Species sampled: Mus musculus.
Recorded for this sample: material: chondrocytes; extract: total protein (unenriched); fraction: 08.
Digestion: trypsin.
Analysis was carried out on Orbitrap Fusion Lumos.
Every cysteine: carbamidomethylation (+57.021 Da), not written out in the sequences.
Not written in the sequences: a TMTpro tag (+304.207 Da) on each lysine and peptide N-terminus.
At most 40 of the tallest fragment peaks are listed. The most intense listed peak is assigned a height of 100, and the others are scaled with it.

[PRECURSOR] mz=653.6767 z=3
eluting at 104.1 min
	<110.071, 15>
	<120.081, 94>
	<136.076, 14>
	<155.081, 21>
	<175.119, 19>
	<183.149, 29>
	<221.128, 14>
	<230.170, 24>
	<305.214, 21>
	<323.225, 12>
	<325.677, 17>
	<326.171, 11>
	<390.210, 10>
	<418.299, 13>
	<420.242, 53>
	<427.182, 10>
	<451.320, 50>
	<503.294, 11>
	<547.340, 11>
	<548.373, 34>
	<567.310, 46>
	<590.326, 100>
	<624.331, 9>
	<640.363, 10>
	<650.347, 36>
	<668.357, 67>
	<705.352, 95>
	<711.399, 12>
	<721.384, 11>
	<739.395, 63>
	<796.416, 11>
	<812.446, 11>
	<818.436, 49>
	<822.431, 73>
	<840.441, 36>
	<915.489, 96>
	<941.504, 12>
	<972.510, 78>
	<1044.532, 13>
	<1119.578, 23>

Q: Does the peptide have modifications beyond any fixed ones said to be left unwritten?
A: No reportable modification.

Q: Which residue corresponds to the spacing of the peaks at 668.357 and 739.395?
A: The residue matching the gap of 71.038 is alanine (A), residue mass 71.037.

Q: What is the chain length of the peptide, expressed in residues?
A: A total of 15 residues.

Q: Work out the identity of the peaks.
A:
| m/z | ion |
|---|---|
| 175.119 | y1+ |
| 390.210 | y3+ |
| 503.294 | y4+ |
| 590.326 | y5+ |
| 705.352 | y6+ |
| 818.436 | y7+ |
| 915.489 | y8+ |
| 972.510 | y9+ |
| 1119.578 | y10+ |
| 420.242 | b1+ |
| 567.310 | b2+ |
| 668.357 | b3+ |
| 739.395 | b4+ |
| 840.441 | b5+ |
| 1044.532 | b7+ |
| 650.347 | b3-H2O+ |
| 721.384 | b4-H2O+ |
| 822.431 | b5-H2O+ |
| 640.363 | a3+ |
| 711.399 | a4+ |
| 812.446 | a5+ |
| 155.081 | int GP |
| 326.171 | int PLD |
| 120.081 | imm. F |
| 305.214 | intact tag |

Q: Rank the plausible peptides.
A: DFTATFGPLDSLNTR (confidence 0.99)